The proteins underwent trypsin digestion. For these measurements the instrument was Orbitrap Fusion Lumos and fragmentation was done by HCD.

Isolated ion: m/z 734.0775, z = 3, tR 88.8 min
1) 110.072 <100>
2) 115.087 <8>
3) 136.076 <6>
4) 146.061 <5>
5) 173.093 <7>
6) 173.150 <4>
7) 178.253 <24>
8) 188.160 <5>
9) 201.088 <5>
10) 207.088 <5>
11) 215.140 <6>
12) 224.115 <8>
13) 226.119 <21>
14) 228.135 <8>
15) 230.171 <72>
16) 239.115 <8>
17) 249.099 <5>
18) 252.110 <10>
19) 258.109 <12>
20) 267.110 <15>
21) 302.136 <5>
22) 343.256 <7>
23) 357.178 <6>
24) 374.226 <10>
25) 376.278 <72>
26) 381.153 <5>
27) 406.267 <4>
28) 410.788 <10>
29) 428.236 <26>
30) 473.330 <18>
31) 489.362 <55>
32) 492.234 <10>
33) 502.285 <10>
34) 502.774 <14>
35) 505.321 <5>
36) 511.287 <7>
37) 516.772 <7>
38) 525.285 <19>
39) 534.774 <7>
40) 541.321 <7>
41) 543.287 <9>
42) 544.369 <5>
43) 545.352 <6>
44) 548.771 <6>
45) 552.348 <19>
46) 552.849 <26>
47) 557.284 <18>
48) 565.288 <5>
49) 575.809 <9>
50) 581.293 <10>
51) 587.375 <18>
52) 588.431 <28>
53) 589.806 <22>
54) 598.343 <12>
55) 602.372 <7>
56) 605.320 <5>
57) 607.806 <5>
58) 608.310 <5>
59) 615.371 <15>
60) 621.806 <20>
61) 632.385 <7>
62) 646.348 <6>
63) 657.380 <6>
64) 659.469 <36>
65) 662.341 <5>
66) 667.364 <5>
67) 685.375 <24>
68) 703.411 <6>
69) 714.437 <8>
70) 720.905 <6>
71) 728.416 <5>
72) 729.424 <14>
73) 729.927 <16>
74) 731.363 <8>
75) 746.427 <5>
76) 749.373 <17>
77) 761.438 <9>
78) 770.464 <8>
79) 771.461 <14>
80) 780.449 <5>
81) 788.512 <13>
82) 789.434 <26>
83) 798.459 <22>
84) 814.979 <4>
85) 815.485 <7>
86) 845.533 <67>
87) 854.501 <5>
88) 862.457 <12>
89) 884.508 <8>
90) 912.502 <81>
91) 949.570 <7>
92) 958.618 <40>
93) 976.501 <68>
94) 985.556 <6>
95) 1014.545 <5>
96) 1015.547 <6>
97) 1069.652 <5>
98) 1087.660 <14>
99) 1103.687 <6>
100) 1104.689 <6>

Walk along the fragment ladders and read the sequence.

The neutral mass is 2199.211 Da for the 3+ precursor at m/z 734.0775.

The y ions, taken from the C-terminus, build up from water plus a proton (19.018):
y1 376.278: +357.260 = K(+229.16)
y2 489.362: +113.084 = L/I
y3 588.431: +99.069 = V
y4 659.469: +71.038 = A
y5 788.512: +129.043 = E
y6 845.533: +57.021 = G
y7 958.618: +113.085 = L/I
y8 1087.660: +129.042 = E
The last y ion falls 1112.56 short of MH+, which corresponds to a gap that this step does not resolve

b series, reading in from the N-terminus, initial value a proton (1.007):
b2 492.234: +491.227 = perhaps D + M(+15.99), or M + M, after taking off the terminal +229.16 (order unknown)
b3 605.320: +113.086 = L/I
b4 662.341: +57.021 = G
b5 749.373: +87.032 = S
b6 862.457: +113.084 = L/I
b7 976.501: +114.044 = N

Joining the ladders at b 976.501 and y 1087.660: 137.06 = H

Putting the steps together: [gap 491.227]LGSLNHELGEAVLK[TMT6plex]. This is not a full sequence. L stands for leucine or isoleucine, which have the same mass.

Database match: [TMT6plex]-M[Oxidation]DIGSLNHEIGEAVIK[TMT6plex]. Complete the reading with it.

- [TMT6plex]-M[Oxidation]D: calculated 491.225, observed 491.227
The peptide's calculated mass is 2199.197 Da.

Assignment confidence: 99%
Peak assignments:
376.278	y1 +K[TMT6plex]
489.362	y2 +I
588.431	y3 +V
659.469	y4 +A
788.512	y5 +E
845.533	y6 +G
958.618	y7 +I
1087.660	y8 +E
798.459	y13^2
912.502	y15^2 +DI
492.234	b2 +[TMT6plex]-M[Oxidation]D
605.320	b3 +I
662.341	b4 +G
749.373	b5 +S
862.457	b6 +L
976.501	b7 +N
557.284	b8^2 +H
621.806	b9^2 +E
1069.652	y8-H2O
761.438	y12-NH3^2
428.236	b2-CH4SO
541.321	b3-CH4SO
598.343	b4-CH4SO
685.375	b5-CH4SO
731.363	b5-H2O
548.771	b8-NH3^2
173.093	internal EA-CO
201.088	internal EA
224.115	internal NH-CO
228.135	internal LN
239.115	internal HE-CO
249.099	internal HE-H2O
252.110	internal NH
258.109	internal GEA
267.110	internal HE
357.178	internal GEAV
381.153	internal NHE
110.072	Imm-H
230.171	intact tag